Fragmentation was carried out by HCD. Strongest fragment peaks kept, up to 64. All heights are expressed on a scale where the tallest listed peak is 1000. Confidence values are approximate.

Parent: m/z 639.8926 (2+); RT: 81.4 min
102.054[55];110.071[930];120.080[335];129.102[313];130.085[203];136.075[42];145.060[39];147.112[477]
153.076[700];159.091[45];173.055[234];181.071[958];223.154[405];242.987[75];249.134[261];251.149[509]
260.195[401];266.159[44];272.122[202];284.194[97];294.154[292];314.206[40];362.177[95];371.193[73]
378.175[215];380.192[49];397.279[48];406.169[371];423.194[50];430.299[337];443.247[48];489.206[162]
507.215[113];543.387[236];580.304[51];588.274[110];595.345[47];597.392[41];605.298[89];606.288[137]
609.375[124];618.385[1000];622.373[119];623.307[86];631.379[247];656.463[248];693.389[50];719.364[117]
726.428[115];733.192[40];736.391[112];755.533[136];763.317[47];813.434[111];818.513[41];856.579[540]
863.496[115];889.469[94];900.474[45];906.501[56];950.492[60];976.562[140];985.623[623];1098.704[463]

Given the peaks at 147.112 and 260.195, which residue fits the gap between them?
The difference is 113.083, which corresponds to leucine or isoleucine (L/I), residue mass 113.084.

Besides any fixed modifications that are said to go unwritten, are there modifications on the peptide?
Yes. Modification(s): carbamylation on the N-terminus.

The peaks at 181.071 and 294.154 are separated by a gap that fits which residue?
Spacing 113.083 -> leucine or isoleucine (L/I), residue mass 113.084.

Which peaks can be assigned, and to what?
imm(E) = 102.05 | imm(H) = 110.07 | y1-H2O = 129.10 | y1-NH3 = 130.09 | y1 = 147.11 | a1 = 153.08 | b1 = 181.07 | y2 = 260.20 | a2 = 266.16 | internal ILG = 284.19 | b2 = 294.15 | internal TVI = 314.21 | internal ILGL = 397.28 | b3 = 423.19 | y4 = 430.30 | internal LETV = 443.25 | y5 = 543.39 | b5-H2O = 605.30 | b5 = 623.31 | prec-NH3++ = 631.38 | y6 = 656.46 | b6 = 736.39 | y7 = 755.53 | y8 = 856.58 | b8 = 906.50 | y9 = 985.62 | y10 = 1098.70

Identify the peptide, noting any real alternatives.
[+43.0058]-HLETVILGLLK (very strong, 99%)

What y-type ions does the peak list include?
y1, y2, y4, y5, y6, y7, y8, y9 and y10.

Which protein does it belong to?
Annexin A2 (ANXA2, P07355), residues 94 to 104 (not unique: other genes encoding it, 1).